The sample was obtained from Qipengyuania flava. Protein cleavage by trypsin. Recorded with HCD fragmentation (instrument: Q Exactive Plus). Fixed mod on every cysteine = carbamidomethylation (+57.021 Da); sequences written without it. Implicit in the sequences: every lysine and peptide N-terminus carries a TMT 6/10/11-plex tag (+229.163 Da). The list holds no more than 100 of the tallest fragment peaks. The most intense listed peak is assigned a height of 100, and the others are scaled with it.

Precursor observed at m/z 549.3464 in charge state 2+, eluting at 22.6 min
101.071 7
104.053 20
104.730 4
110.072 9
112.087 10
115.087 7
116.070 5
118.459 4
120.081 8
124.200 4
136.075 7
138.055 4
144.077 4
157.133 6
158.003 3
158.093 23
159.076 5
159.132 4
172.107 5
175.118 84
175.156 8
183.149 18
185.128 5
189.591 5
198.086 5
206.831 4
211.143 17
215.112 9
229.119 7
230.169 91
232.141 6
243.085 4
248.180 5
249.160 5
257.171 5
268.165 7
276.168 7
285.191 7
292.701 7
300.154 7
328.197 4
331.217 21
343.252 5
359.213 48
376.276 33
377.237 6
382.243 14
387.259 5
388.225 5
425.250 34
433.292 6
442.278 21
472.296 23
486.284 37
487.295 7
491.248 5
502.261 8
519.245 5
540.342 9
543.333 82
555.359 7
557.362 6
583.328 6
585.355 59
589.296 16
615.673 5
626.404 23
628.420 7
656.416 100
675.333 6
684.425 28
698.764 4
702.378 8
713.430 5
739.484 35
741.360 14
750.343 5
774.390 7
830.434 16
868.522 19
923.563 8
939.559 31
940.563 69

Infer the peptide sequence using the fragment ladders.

Given a precursor m/z of 549.3464 and a charge of 2+, the neutral mass equals 1096.678 Da.

The y ions, taken from the C-terminus, build up from water plus a proton (19.018):
y1 175.118: +156.100 = R
y2 232.141: +57.023 = G
y4 442.278: +210.137 = a gap, perhaps L/I + P
y5 555.359: +113.081 = L/I
y6 626.404: +71.045 = A
y7 739.484: +113.080 = L/I
The gap from the last y ion to the whole peptide (MH+) is 358.20, which corresponds to E with the terminal +229.16

For the b series, read from the N-terminus and start from a proton (1.007):
b1 359.213: +358.206 = E with the terminal +229.16
b2 472.296: +113.083 = L/I
b3 543.333: +71.037 = A
b4 656.416: +113.083 = L/I
b? 923.563: +267.147 = an unassigned stretch
From the final b ion to the full peptide (MH+, water subtracted): 156.11 = R

Partial sequence: ELAL<210.137>GR. Leu and Ile weigh the same, so both are written L.

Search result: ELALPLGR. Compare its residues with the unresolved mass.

210.137 = PL (calculated 210.137)
Its calculated mass is 1096.681 Da, and the precursor gives 1096.678.

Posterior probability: 99%
Peaks accounted for: [(112.087, "imm(R-NH3)"), (157.133, "LA-CO internal"), (158.093, "y1-NH3"), (175.118, "y1"), (183.149, "LP-CO internal"), (185.128, "LA internal"), (211.143, "LP internal"), (215.112, "y2-NH3"), (230.169, "intact tag"), (232.141, "y2"), (268.165, "PLG internal"), (328.197, "y3-NH3"), (331.217, "a1"), (359.213, "b1"), (425.250, "y4-NH3"), (442.278, "y4"), (472.296, "b2"), (540.342, "prec-H2O²⁺"), (543.333, "b3"), (555.359, "y5"), (626.404, "y6"), (628.420, "a4"), (656.416, "b4"), (739.484, "y7"), (923.563, "b7")]